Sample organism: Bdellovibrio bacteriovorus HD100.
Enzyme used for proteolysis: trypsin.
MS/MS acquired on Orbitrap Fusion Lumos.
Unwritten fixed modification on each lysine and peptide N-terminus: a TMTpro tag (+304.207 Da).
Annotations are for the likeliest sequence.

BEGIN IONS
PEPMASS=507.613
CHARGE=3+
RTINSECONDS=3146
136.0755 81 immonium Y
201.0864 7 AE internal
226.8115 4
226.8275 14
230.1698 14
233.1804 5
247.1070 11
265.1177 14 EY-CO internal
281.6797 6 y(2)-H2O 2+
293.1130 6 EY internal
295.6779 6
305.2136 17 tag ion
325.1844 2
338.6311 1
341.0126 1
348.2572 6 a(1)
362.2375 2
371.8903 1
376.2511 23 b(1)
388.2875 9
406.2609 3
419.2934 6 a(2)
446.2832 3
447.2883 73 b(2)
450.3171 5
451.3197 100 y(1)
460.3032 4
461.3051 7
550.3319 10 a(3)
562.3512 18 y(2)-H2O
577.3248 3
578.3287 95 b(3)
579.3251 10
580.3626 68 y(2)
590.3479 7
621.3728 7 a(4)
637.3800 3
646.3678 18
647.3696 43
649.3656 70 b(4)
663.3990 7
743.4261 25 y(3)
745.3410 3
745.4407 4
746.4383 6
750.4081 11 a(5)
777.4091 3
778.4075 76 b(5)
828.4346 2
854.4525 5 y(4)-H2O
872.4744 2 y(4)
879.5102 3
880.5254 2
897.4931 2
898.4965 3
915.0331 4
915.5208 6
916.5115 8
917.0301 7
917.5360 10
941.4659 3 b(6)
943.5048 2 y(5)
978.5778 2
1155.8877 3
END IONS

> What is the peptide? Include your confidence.
  AAMAEYEK, confident, 99%

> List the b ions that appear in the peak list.
b1, b2, b3, b4, b5 and b6.